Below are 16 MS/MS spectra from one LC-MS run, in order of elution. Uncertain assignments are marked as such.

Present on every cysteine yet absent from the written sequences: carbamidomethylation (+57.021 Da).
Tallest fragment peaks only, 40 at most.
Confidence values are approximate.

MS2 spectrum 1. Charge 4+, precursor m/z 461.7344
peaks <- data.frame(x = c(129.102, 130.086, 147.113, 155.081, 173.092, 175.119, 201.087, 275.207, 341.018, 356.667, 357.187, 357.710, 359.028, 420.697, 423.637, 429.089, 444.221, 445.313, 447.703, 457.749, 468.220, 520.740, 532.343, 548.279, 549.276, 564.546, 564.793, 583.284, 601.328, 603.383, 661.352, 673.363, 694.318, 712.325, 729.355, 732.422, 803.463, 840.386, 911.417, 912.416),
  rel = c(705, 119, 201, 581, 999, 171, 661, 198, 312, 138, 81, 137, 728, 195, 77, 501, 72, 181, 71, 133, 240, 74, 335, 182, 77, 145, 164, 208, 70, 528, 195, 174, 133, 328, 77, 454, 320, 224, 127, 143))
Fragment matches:
y1	147.113
y2	275.207
y4	445.313
y5	532.343
y6	603.383
y7	732.422
y8	803.463
y15^3+	548.279
b2	201.087
b8	912.416
b9^2+	520.740
y1-18	129.102
y1-17	130.086
y7-18^2+	357.710
y9-17^2+	457.749
b8-18^2+	447.703
b16-17^2+	840.386
a2	173.092
int(AER)	357.187
Potential peptides:
1. AEAERPEEQAEASGLKK at M+1	90%
PTMs: none; Measured neutral mass: 1842.908 Da (M+1 peak)

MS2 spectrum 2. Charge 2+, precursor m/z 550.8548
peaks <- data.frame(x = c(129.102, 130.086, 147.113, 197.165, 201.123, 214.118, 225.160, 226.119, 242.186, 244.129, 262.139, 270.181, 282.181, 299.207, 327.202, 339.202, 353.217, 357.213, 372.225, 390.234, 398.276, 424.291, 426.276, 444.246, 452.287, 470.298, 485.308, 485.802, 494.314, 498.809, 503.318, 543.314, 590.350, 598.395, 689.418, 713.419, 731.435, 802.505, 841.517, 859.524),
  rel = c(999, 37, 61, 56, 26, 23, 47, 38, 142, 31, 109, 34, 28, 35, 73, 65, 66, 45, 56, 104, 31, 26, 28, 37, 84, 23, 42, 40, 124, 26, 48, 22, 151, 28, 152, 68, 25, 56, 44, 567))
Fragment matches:
y1	147.113
y2	262.139
y3	390.234
y4	503.318
y5	590.350
y6	689.418
y7	802.505
y8	859.524
y9^2+	494.314
b2	242.186
b3	299.207
b6	598.395
y1-18	129.102
y1-17	130.086
y2-18	244.129
y3-18	372.225
y4-18	485.308
y8-18	841.517
y9-17^2+	485.802
b2-17	225.160
b3-17	282.181
int(SI)	201.123
int(GLV)	270.181
int(IKD)	357.213
int(KGLV)	398.276
int(SIKD)	444.246
Potential peptides:
1. LKGLVSIKDK	99%
PTMs: none; Measured neutral mass: 1099.695 Da

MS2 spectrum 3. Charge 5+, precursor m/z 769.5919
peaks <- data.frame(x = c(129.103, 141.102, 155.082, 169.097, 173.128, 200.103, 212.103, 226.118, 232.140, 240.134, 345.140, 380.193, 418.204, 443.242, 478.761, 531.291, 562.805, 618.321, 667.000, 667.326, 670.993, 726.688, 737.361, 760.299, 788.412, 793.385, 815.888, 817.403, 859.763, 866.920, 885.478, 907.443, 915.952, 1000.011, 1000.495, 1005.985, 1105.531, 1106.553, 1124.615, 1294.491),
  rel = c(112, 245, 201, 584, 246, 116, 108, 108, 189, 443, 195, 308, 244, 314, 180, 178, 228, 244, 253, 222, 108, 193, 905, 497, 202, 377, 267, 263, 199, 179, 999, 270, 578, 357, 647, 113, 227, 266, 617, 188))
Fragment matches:
y2	232.140
y4	418.204
y5	531.291
y6	618.321
y8	788.412
y9	885.478
y9^2+	443.242
y10^2+	478.761
y12	1124.615
y12^2+	562.805
b16^2+	915.952
b18^2+	1000.011
b18^3+	667.000
b21^2+	1105.531
b21^3+	737.361
b23^3+	793.385
b25^3+	859.763
b16-17^2+	907.443
a2	173.128
int(PA-28)	141.102
int(PG)	155.082
int(PA)	169.097
int(AQ)	200.103
int(PGG)	212.103
int(PQ)	226.118
int(PAA)	240.134
int(PAPGG)	380.193
Potential peptides:
1. SLPQGHFQERPETHSVPAPGGPAAQAAPAAPGLSLGEGR at M+1	90%
PTMs: none; Measured neutral mass: 3842.923 Da (M+1 peak)

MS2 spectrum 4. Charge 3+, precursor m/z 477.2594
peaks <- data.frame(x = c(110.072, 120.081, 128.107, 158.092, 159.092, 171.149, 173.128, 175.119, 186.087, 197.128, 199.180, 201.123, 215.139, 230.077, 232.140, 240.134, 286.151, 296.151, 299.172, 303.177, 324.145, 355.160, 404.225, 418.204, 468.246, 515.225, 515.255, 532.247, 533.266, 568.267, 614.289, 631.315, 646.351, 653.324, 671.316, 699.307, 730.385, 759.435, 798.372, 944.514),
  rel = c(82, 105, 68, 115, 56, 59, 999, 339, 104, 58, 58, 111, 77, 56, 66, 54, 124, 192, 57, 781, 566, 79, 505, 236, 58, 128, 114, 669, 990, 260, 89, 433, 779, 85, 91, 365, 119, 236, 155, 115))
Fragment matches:
y1	175.119
y2	303.177
y3	404.225
y4	533.266
y5	646.351
y6	759.435
y8	944.514
b2	201.123
y1-17	158.092
y2-17	286.151
y4-18	515.255
b4-18	355.160
b5-18	468.246
b7-18	653.324
a2	173.128
int(GQ)	186.087
int(LGQ)	299.172
Potential peptides:
1. SIN(+0.98)GLGQILETQR	98%
PTMs: deamidation on N3; Measured neutral mass: 1428.756 Da

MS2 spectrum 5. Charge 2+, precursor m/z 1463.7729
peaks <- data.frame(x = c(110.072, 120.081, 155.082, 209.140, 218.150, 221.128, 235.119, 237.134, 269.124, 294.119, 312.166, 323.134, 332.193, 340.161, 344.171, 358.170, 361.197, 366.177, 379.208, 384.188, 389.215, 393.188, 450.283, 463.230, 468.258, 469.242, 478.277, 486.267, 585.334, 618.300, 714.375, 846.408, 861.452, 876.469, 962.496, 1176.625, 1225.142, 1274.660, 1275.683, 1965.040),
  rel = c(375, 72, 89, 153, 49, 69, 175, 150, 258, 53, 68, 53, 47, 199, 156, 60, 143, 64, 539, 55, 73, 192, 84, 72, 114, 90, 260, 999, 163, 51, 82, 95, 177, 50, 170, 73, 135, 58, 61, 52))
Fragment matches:
y2	218.150
y3	332.193
y4	389.215
y5	486.267
y6	585.334
y7	714.375
y9	962.496
y11	1176.625
y12	1275.683
y23^2+	1225.142
y24^2+	1274.660
b3	379.208
b4	478.277
b8	861.452
b18	1965.040
y5-17	469.242
b3-18	361.197
a4	450.283
int(PG)	155.082
int(HV-28)	209.140
int(PH)	235.119
int(HV)	237.134
int(PGN)	269.124
int(PGNA)	340.161
int(HLD)	366.177
int(PGTQ)	384.188
int(PHLD)	463.230
int(PGTQPH)	618.300
imm H	110.072
imm F	120.081
Potential peptides:
1. LQHVPGTQPHLDQSIVTITFEVPGNAK	90%
PTMs: none; Measured neutral mass: 2925.531 Da

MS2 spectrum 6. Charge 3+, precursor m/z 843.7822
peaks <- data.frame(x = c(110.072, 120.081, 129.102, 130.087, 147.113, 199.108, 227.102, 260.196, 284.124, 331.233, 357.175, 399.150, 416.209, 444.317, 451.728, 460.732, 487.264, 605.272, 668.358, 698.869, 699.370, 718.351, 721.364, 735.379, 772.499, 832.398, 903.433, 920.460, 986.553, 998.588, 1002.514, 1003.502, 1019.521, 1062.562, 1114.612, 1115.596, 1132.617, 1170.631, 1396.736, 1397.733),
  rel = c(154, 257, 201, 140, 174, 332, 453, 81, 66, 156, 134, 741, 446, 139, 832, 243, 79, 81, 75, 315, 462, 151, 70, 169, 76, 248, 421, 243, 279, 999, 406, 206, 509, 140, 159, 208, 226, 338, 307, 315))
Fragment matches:
y1	147.113
y2	260.196
y3	331.233
y4	444.317
y7	772.499
y9	998.588
y11	1170.631
y13	1396.736
y13^2+	698.869
b7	735.379
b9	920.460
b9^2+	460.732
b10	1019.521
b11	1132.617
y1-18	129.102
y1-17	130.087
b6-17	605.272
b7-17	718.351
b8-17	832.398
b8-18^2+	416.209
b9-17	903.433
b9-18^2+	451.728
b10-17	1002.514
b11-18	1114.612
b11-17	1115.596
b14-18	1397.733
b14-18^2+	699.370
int(PE-28)	199.108
int(PE)	227.102
int(PEG)	284.124
int(AAVD)	357.175
int(PEGD)	399.150
int(PENTLL)	668.358
imm H	110.072
Potential peptides:
1. QAAVDHINAVIPEGDPENTLLALK at M+1	90%
PTMs: none; Measured neutral mass: 2528.325 Da (M+1 peak)

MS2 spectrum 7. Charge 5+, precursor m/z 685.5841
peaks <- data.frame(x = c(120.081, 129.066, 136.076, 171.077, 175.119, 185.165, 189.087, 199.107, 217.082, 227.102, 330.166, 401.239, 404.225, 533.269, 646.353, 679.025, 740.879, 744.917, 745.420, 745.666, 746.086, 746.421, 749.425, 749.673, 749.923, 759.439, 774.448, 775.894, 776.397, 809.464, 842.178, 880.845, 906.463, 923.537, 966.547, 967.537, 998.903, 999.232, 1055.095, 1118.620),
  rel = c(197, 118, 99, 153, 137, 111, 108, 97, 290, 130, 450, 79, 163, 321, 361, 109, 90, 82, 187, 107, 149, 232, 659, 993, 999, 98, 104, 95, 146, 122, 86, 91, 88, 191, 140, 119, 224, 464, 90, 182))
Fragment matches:
y1	175.119
y3	404.225
y4	533.269
y5	646.353
y6	759.439
y22^3+	842.178
y24^3+	923.537
y25^3+	966.547
y26^3+	998.903
b2	217.082
b3	330.166
a2	189.087
y26^3+ isotope	999.232
Potential peptides:
1. TDLVPEEDVKKLRTTLRSINGLGQILETQR at M+1	35%
2. TDLVPEEDVKKLRTTLRSIN(+0.98)GLGQILETQR	25%
3. TDLVPEEDVKKLRTTIRSIN(+0.98)GLGQILETQR	25%
Measured neutral mass: 3422.884 Da (M+1 peak)

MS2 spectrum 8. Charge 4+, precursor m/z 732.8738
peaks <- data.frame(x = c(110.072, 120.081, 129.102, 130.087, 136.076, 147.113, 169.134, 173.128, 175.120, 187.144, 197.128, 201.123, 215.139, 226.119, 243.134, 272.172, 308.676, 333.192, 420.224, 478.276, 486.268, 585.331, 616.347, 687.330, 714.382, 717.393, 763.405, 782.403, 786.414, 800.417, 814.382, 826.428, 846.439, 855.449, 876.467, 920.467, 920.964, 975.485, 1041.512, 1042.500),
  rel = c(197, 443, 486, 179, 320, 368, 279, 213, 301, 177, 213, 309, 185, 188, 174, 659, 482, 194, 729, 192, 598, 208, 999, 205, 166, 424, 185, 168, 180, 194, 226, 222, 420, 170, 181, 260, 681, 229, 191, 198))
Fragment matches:
y1	147.113
y2	333.192
y3	420.224
y5	616.347
y5^2+	308.676
y6	717.393
y7	846.439
y8	975.485
b6	687.330
b7	800.417
b16^2+	920.964
y1-18	129.102
y1-17	130.087
b2-18	226.119
b7-18	782.403
int(PV-28)	169.134
int(PV)	197.128
int(EL-28)	215.139
int(EL)	243.134
imm H	110.072
imm Y	136.076
Potential peptides:
1. DKSQQ(+0.98)VIVQGVHELYDLEETPVSWK	50%
2. DKSQ(+0.98)QVIVQGVHELYDLEETPVSWK	40%
Measured neutral mass: 2927.466 Da

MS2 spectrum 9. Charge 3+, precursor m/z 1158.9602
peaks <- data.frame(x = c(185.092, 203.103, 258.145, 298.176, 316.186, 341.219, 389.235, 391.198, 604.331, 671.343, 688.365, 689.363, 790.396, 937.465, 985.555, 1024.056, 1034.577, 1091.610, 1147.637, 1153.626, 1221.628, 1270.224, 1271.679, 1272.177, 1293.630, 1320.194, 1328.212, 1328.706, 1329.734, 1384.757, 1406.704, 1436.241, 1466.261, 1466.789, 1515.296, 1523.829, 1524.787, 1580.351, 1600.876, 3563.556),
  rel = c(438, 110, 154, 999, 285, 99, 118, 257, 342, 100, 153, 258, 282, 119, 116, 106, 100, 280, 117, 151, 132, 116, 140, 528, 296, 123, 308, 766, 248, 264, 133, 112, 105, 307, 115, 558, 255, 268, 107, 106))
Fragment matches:
y3	389.235
y6	604.331
y8	790.396
y9	937.465
y12	1293.630
y13	1406.704
y19^2+	1024.056
y23^2+	1271.679
y24^2+	1328.212
y25^2+	1384.757
y26^2+	1466.261
b2	203.103
b3	316.186
b18^2+	1034.577
y2-18	258.145
y21-18^2+	1147.637
b2-18	185.092
b3-18	298.176
b6-18	688.365
b6-17	689.363
int(LLN)	341.219
int(LNY)	391.198
y23^2+ isotope	1272.177
y24^2+ isotope	1328.706
Potential peptides:
1. TTLLNYILTEQHSKRVAVILNEFGEGSALEK at M+1	35%
2. TTLLNYILTEQ(+0.98)HSKRVAVILNEFGEGSALEK	30%
3. TTLLN(+0.98)YILTEQHSKRVAVILNEFGEGSALEK	20%
Measured neutral mass: 3473.859 Da (M+1 peak)

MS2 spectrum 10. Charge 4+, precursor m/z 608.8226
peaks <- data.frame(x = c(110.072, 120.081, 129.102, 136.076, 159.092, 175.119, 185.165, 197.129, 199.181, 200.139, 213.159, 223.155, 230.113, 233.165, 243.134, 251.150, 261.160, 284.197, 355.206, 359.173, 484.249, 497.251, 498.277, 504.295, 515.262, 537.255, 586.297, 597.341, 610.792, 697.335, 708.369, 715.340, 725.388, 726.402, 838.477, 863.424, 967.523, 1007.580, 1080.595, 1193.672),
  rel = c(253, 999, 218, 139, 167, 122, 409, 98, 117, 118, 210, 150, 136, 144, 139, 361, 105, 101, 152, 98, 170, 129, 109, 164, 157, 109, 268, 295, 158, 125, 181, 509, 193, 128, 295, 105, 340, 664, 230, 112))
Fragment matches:
y3	355.206
y4	484.249
y5	597.341
y6	725.388
y7	838.477
y8	967.523
y9	1080.595
y10	1193.672
b2	251.150
b4	515.262
b5	586.297
b6	715.340
y1-18	129.102
y2-18	200.139
y6-17	708.369
y12-17^2+	726.402
b4-18	497.251
b6-18	697.335
b9-18^2+	537.255
b10-18^2+	610.792
a2	223.155
int(TQ)	230.113
int(FL-28)	233.165
int(LE)	243.134
int(FL)	261.160
imm H	110.072
imm F	120.081
imm Y	136.076
Potential peptides:
1. HLTYAEFTQFLLEIQLEHAK at M+1	90%
PTMs: none; Measured neutral mass: 2431.261 Da (M+1 peak)

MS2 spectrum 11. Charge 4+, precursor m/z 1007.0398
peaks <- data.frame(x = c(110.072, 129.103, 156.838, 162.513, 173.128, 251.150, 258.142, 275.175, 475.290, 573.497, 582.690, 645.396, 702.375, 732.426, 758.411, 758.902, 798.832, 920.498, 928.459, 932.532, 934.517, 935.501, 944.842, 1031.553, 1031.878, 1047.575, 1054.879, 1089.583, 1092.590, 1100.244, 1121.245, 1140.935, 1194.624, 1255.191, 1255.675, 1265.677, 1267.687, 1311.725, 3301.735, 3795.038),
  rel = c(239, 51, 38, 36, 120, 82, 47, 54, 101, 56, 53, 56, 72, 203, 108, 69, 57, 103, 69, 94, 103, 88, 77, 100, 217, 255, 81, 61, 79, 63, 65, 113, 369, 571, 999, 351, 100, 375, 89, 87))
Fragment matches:
y2	275.175
y4	475.290
y6	645.396
y7	732.426
y9	932.532
y10	1047.575
y11	1194.624
y12	1265.677
y14^2+	758.411
b17^2+	934.517
b23^2+	1255.191
b24^2+	1311.725
b25^3+	920.498
b28^3+	1031.553
y1-18	129.103
y2-17	258.142
y23-17^2+	1255.675
a2	173.128
int(LH)	251.150
imm H	110.072
Potential peptides:
1. SINGLGQILETQRSRVDLSNVLDLHAFDSLSGISLQK at M+1	85%
2. SINGLGQILETQRSRVDLSN(+0.98)VLDLHAFDSLSGISLQK	5%
PTMs: none; Measured neutral mass: 4024.130 Da (M+1 peak)

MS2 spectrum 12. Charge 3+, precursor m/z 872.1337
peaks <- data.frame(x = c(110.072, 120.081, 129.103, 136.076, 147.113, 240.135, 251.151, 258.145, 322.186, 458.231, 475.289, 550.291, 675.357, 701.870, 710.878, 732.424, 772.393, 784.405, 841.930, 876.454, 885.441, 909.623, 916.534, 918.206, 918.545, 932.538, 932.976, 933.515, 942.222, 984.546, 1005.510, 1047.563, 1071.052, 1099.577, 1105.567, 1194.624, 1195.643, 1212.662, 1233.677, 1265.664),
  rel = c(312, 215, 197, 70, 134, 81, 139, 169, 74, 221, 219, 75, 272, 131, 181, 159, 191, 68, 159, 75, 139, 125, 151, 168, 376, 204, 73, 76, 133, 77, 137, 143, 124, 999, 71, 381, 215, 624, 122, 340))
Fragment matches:
y1	147.113
y4	475.289
y7	732.424
y9	932.538
y10	1047.563
y11	1194.624
y12	1265.664
y13^2+	701.870
b4	458.231
b7	772.393
b9	984.546
b10	1099.577
b10^2+	550.291
b11	1212.662
b12^2+	675.357
b13^2+	710.878
b14^2+	784.405
b15^2+	841.930
b16^2+	885.441
y1-18	129.103
y2-17	258.145
b11-17	1195.643
b16-18^2+	876.454
b17-18^2+	932.976
b19-17^2+	1005.510
b21-17^2+	1105.567
int(LH)	251.151
int(LHA)	322.186
imm H	110.072
imm F	120.081
Potential peptides:
1. SRVDLSNVLDLHAFDSLSGISLQK	99%
PTMs: none; Measured neutral mass: 2613.379 Da

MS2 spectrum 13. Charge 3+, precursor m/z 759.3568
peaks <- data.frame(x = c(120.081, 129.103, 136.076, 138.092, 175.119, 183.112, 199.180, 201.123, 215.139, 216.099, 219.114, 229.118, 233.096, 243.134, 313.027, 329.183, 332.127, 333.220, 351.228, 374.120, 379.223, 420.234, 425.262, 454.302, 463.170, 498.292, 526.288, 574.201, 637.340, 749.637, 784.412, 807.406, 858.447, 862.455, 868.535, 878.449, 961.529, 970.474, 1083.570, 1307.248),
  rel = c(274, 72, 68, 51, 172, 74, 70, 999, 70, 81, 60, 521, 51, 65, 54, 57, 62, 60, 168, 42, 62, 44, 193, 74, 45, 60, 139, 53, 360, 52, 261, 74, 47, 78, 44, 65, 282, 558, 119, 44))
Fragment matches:
y1	175.119
y3	425.262
y5	637.340
y6	784.412
y8	970.474
b2	229.118
a2	201.123
int(LE-28)	215.139
int(LE)	243.134
int(MAE)	332.127
int(MMAE)	463.170
imm F	120.081
Potential peptides:
1. DLLEQMMAEMIGEFPDLHR at M+1	90%
PTMs: none; Measured neutral mass: 2275.049 Da (M+1 peak)

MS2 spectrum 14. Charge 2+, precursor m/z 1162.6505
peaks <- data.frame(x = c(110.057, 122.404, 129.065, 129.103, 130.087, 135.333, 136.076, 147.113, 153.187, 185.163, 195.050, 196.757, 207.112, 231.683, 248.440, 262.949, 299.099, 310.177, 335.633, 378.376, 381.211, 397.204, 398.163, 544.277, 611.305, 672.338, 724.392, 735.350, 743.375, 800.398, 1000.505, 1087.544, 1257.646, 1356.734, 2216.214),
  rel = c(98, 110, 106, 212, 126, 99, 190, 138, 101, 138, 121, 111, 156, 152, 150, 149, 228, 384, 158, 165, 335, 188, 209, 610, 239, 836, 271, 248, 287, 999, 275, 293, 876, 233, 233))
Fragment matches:
y1	147.113
y2	310.177
y3	381.211
y4	544.277
y6	672.338
y7	743.375
y8	800.398
y10	1000.505
y11	1087.544
y13	1257.646
y14	1356.734
y1-18	129.103
y1-17	130.087
b7-17	724.392
int(GA)	129.065
imm Y	136.076
Potential peptides:
1. IDNSVLVLIVGLSTVGAGAYAYK at M+1	90%
PTMs: none; Measured neutral mass: 2323.286 Da (M+1 peak)

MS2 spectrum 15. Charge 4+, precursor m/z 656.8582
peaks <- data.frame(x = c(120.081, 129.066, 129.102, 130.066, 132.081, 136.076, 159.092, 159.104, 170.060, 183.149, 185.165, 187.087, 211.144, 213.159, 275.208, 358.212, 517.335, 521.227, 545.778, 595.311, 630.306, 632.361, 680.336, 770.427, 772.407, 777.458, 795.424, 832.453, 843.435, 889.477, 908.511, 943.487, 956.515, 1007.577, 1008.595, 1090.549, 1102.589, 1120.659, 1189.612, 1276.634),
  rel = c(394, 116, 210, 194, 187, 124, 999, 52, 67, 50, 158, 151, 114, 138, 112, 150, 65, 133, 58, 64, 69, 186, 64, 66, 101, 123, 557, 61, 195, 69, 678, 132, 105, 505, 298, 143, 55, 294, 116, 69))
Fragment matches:
y2	275.208
y4	517.335
y5	632.361
y6	795.424
y7	908.511
y8	1007.577
y9	1120.659
y21^3+	770.427
y22^3+	832.453
b2	129.066
y1-18	129.102
int(VL-28)	185.165
int(VL)	213.159
int(LYDE)	521.227
imm F	120.081
imm Y	136.076
imm W	159.092
Potential peptides:
1. GAWSNVLRGMGGAFVLVLYDEIKK at M+1	90%
PTMs: none; Measured neutral mass: 2623.404 Da (M+1 peak)

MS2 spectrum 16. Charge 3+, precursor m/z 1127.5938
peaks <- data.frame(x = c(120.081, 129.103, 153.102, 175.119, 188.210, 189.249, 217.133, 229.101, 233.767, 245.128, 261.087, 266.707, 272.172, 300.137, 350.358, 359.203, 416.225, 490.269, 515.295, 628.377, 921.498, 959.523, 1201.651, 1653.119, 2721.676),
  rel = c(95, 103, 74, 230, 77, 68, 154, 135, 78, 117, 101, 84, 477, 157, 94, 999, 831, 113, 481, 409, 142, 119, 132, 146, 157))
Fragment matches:
y1	175.119
y2	272.172
y3	359.203
y4	416.225
y5	515.295
y6	628.377
y11	1201.651
int(PM)	229.101
int(PMA)	300.137
Potential peptides:
1. VN(+0.98)LIGEHTDYNQGLVLPMALELMTVLVGSPR	30%
2. VNLIGEHTDYNQGLVLPMALELMTVLVGSPR at M+1	30%
3. VNLIGEHTDYN(+0.98)QGLVLPMALELMTVLVGSPR	20%
4. VNLIGEHTDYNQ(+0.98)GLVLPMALELMTVLVGSPR	10%
Measured neutral mass: 3379.760 Da

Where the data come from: The analysed material came from Homo sapiens. Enzymatic digestion was performed using trypsin. Note that fragmentation was by HCD.